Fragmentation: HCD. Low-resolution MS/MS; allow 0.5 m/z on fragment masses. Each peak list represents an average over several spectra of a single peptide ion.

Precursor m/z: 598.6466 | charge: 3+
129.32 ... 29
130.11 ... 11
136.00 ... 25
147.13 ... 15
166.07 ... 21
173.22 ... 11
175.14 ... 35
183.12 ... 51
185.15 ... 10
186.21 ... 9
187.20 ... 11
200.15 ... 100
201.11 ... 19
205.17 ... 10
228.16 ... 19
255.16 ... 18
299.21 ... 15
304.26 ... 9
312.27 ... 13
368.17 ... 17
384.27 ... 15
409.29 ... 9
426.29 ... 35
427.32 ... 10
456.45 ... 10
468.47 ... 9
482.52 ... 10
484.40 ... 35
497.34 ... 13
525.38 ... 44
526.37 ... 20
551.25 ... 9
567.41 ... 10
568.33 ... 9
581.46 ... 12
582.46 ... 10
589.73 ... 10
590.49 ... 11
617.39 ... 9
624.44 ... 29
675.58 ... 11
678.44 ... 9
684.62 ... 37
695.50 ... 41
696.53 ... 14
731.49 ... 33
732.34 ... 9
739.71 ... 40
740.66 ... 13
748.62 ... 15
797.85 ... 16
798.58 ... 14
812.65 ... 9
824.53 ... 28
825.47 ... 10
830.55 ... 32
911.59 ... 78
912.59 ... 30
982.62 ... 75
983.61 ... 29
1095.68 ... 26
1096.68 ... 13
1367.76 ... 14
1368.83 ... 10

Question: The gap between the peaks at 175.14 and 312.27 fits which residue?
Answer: Peak-to-peak difference 137.13; matches histidine (H), residue mass 137.06.

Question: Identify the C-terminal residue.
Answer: R = arginine.

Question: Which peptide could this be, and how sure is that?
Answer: AQVQGSQLASEAVVNHR - 99%

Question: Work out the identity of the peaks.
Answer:
- 175.14: y1
- 312.27: y2
- 426.29: y3
- 525.38: y4
- 624.44: y5
- 695.50: y6
- 824.53: y7
- 911.59: y8
- 456.45: y8^2
- 982.62: y9
- 1095.68: y10
- 1367.76: y13
- 684.62: y13^2
- 748.62: y14^2
- 797.85: y15^2
- 200.15: b2
- 299.21: b3
- 484.40: b5
- 812.65: b8
- 678.44: y6-NH3
- 675.58: y13-H2O^2
- 183.12: b2-NH3
- 409.29: b4-H2O or y3-NH3
- 526.37: y4 isotope
- 696.53: y6 isotope
- 825.47: y7 isotope
- 912.59: y8 isotope
- 983.61: y9 isotope
- 1096.68: y10 isotope

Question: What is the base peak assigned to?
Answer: The ion b2 accounts for m/z 200.15: the first 2 residues (AQ), charge 1+.

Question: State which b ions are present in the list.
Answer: b2, b3, b5 and b8.

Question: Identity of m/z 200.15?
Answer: m/z 200.15 = b2; the first 2 residues (AQ), charge 1+.